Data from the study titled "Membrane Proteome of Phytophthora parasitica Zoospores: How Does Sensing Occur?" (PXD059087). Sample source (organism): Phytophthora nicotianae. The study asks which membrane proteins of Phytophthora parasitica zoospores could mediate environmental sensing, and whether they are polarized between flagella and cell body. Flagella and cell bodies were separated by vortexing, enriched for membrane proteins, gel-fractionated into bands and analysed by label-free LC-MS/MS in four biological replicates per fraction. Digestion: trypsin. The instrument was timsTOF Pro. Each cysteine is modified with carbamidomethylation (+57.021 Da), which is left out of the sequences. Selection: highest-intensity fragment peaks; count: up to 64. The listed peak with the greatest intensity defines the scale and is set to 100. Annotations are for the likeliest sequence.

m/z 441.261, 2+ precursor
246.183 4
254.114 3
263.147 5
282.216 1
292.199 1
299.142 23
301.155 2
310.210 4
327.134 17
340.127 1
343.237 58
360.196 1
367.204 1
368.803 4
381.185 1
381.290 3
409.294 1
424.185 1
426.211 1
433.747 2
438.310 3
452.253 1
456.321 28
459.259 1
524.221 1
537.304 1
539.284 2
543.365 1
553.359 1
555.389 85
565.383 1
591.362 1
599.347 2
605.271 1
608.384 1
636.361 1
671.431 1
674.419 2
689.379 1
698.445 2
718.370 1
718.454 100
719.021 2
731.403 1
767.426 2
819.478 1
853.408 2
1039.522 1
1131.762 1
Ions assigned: 718.454 (y6); 555.389 (y5); 343.237 (y3); 456.321 (y4); 299.142 (a2); 327.134 (b2); 246.183 (y2); 438.310 (y4-H2O); 539.284 (b4)
Assignment: YYVLPVK - 99%
PTMs: none
Calculated mass: 880.5058 Da
Explained intensity: 83%
Backbone bonds with an ion: 5 of 6
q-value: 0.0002
Termini: one end was not made by the enzyme